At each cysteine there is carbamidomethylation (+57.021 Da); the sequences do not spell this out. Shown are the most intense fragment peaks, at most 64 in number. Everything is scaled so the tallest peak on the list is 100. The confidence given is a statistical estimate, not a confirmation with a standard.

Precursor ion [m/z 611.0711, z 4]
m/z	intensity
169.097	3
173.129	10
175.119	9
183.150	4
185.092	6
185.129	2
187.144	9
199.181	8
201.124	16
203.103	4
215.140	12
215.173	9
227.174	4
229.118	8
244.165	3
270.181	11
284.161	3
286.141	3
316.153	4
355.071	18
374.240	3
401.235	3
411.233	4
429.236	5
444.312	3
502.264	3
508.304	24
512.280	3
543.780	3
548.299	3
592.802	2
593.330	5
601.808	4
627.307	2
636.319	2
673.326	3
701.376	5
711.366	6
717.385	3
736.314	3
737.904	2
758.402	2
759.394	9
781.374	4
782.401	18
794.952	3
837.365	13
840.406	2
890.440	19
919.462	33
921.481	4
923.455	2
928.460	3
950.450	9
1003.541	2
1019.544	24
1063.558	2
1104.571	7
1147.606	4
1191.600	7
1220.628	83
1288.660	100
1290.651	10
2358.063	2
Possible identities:
1. VTDILSFYTLPSTIMNHPVHR, confident, 99%
PTMs: none; Elemental formula: C111H173N29O31S; Monoisotopic mass: 2440.2573 Da; Explained intensity: 39%; Bond coverage: 12 of 20; Protein match: Glycylpeptide N-tetradecanoyltransferase (nmt1a, Q4VBR7); Location: 385-405; Order taken from the database: V1-T2, L5-T9, N16-H17, P18-H20
Assigned peaks: 173.129: a2; 175.119: y1; 201.124: b2; 286.141: int PST; 316.153: b3; 429.236: b4; 502.264: y8++; 508.304: y4; 543.780: y9-H2O++; 636.319: y11-NH3++; 701.376: y12++; 758.402: b7-H2O; 759.394: y6; 890.440: y7; 921.481: b8-H2O; 1003.541: y8; 1063.558: y18++; 1104.571: y9; 1191.600: y10; 1288.660: y11

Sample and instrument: The material is from Danio rerio. The protease here was trypsin. Spectra from Q Exactive HF. The software merged each recognised isotope cluster into one peak at charge 1.